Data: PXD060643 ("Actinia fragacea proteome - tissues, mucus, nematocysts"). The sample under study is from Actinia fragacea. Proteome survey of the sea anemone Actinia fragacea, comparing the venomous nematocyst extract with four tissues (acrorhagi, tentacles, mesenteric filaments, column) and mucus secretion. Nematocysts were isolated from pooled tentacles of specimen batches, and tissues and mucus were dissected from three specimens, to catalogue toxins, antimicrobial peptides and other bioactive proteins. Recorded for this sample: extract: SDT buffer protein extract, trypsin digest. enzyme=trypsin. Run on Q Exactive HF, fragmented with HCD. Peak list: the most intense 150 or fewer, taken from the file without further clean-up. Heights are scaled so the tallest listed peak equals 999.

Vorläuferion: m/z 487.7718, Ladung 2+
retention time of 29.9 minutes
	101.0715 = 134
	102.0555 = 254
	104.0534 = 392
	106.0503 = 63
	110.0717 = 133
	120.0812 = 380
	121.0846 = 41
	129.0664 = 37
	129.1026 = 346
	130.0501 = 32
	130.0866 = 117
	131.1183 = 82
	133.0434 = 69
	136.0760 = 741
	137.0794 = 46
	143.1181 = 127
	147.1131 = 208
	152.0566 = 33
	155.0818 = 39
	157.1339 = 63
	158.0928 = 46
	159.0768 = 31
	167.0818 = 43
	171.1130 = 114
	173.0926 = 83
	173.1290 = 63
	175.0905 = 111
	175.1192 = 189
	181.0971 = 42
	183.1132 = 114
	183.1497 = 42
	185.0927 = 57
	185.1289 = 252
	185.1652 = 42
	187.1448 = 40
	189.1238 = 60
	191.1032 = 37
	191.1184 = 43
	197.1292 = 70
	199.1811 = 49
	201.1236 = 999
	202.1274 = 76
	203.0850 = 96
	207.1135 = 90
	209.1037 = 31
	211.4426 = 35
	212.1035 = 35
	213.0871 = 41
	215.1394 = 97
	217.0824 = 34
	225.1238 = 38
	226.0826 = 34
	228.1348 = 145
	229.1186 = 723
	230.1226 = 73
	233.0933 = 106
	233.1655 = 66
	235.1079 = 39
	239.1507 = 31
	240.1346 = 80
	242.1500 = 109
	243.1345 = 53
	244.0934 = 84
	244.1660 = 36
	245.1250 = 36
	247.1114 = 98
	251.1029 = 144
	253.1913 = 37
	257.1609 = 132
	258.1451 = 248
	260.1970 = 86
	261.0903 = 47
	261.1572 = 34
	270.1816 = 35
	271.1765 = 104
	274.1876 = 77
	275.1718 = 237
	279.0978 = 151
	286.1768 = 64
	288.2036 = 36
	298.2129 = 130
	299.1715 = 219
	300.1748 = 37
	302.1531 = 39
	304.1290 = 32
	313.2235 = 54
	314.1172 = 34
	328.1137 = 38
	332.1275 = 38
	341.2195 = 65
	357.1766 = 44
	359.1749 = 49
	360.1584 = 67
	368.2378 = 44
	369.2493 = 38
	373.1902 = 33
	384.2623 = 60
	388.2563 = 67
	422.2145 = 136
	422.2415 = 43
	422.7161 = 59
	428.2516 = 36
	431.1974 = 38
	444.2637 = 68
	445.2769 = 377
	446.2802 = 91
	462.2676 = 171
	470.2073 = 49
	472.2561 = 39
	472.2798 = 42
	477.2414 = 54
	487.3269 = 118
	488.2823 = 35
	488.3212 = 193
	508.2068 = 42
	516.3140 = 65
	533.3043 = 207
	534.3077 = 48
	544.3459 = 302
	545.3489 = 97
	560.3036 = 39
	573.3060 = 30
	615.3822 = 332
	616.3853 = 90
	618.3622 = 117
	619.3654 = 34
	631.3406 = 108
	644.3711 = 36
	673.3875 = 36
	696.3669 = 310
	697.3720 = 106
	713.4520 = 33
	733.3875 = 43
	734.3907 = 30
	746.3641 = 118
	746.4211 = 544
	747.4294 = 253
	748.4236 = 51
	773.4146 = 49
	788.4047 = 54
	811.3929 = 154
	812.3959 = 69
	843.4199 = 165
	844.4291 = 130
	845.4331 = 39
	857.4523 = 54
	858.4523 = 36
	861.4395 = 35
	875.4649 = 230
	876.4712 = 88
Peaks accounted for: 147.1131 -> y1; 275.1718 -> y2; 388.2563 -> y3; 445.2769 -> y4; 544.3459 -> y5; 615.3822 -> y6; 746.4211 -> y7; 875.4649 -> y8; 229.1186 -> b2; 360.1584 -> b3; 431.1974 -> b4; 129.1026 -> y1-H2O; 130.0866 -> y1-NH3; 257.1609 -> y2-H2O; 258.1451 -> y2-NH3; 428.2516 -> y4-NH3; 857.4523 -> y8-H2O; 201.1236 -> a2; 228.1348 -> internal-AVG; 270.1816 -> internal-VGL; 299.1715 -> internal-GLQ; 302.1531 -> internal-MAV; 314.1172 -> internal-EMA-H2O; 332.1275 -> internal-EMA; 341.2195 -> internal-AVGL; 359.1749 -> internal-MAVG; 101.0715 -> Imm-Q; 102.0555 -> Imm-E; 104.0534 -> Imm-M; 202.1274 -> a2 isotope; 230.1226 -> b2 isotope; 300.1748 -> internal-GLQ isotope; 446.2802 -> y4 isotope; 545.3489 -> y5 isotope; 616.3853 -> y6 isotope; 747.4294 -> y7 isotope; 858.4523 -> y8-H2O isotope; 876.4712 -> y8 isotope
Top candidate: VEMAVGLQK - 0.99
Mods: none
Theoretical neutral mass: 973.5267 Da
Error: +2.5 ppm
Intensity explained: 45%
Bonds covered: 8 of 8
Observed mass: 973.529 Da